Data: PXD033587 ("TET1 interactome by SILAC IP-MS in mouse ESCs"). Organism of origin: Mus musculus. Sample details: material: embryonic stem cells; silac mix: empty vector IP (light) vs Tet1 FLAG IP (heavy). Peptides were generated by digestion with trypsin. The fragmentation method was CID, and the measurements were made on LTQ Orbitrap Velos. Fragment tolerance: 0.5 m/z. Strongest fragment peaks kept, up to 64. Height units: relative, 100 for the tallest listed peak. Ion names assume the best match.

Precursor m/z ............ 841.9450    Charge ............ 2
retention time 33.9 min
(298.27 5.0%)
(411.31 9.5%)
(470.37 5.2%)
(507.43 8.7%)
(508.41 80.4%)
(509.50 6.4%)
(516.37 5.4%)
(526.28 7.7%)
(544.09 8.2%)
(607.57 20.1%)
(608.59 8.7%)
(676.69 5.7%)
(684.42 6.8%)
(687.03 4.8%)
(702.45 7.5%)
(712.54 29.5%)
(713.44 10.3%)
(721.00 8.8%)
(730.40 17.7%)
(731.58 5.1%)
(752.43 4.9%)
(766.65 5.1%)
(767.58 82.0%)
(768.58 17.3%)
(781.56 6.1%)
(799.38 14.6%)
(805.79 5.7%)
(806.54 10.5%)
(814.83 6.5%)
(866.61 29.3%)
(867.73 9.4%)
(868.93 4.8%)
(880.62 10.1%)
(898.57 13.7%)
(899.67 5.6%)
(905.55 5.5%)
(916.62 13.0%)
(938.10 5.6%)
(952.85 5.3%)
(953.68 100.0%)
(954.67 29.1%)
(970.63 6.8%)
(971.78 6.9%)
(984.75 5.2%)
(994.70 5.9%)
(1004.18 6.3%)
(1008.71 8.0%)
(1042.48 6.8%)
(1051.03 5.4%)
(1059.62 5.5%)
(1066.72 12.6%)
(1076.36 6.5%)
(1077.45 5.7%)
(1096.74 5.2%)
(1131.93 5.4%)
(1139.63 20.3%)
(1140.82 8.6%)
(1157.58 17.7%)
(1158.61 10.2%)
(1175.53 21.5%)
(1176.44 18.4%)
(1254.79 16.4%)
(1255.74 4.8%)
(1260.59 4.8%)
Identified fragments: 298.27 -> y2 +LR[+10.0083], 508.41 -> y4 +PL, 607.57 -> y5 +V, 767.58 -> y6 +C[+57.0215], 866.61 -> y7 +V, 953.68 -> y8 +S, 1139.63 -> y9 +W, 1254.79 -> y10 +D, 721.00 -> y11 2+ +W, 730.40 -> b5, 916.62 -> b7 +SV, 1175.53 -> b9 +C[+57.0215]V, 526.28 -> b4-H2O, 799.38 -> b6-H2O, 898.57 -> b7-H2O, 1157.58 -> b9-H2O, 516.37 -> a4, 702.45 -> a5, 411.31 -> b3-H2O or y3, 509.50 -> y4 isotope, 608.59 -> y5 isotope, 731.58 -> b5 isotope, 768.58 -> y6 isotope, 867.73 -> y7 isotope, 899.67 -> b7-H2O isotope, 954.67 -> y8 isotope, 1140.82 -> y9 isotope, 1158.61 -> b9-H2O isotope, 1176.44 -> b9 isotope, 1255.74 -> y10 isotope
Proposed peptide: ELWDWSVC[+57.0215]VPLLR[+10.0083]
Confidence in the match: confident
Modified residues: carbamidomethylation on C8 and a heavy SILAC label on R13
Formula: C72[13C]6H117N15[15N]4O20S
Precursor mass error: +13.6 ppm
Matched intensity: 71%
Bond coverage: 9 of 12
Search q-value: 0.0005
Protein match: Midasin (Mdn1, A2ANY6)
Position in protein: 165-177
Organism: Mus musculus